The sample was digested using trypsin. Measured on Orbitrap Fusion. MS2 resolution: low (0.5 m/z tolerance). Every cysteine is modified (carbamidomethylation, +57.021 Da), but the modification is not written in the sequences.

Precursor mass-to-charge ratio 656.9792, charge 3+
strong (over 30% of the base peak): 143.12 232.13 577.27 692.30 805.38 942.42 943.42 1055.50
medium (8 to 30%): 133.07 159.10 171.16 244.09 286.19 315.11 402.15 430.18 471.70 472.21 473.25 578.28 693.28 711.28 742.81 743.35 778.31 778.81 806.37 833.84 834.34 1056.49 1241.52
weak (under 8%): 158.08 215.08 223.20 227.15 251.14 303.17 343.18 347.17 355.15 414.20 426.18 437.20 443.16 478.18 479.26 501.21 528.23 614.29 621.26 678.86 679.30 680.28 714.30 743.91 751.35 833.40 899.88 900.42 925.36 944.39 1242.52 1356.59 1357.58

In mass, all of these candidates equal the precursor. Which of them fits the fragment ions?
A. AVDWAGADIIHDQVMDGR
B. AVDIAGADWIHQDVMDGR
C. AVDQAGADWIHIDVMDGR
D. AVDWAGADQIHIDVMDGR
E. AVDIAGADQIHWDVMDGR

AVDQAGADWIHIDVMDGR, listed as C.

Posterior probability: 0.99
Matched peaks: {"y8": 942.42, "y7": 805.38, "y2": 232.13, "y6": 692.30, "a2": 143.12, "y8 isotope": 943.42, "y5": 577.27, "y9": 1055.50, "b2": 171.16, "y8 2+": 471.70, "y7 isotope": 806.37, "imm. W": 159.10, "y13 2+": 742.81, "y9 isotope": 1056.49, "y6 isotope": 693.28, "y14 2+": 778.31, "y5 isotope": 578.28, "y10": 1241.52, "b8-NH3": 711.28, "b3": 286.19, "y10 isotope": 1242.52, "y4": 478.18, "y9 2+": 528.23, "y16 2+": 899.88, "y11": 1356.59, "y2-NH3": 215.08, "y11 2+": 678.86, "y10 2+": 621.26, "y3": 347.17, "b4": 414.20, "y8-NH3": 925.36, "y12 2+": 714.30, "y11 isotope": 1357.58, "y15-H2O 2+": 833.40, "y1-NH3": 158.08}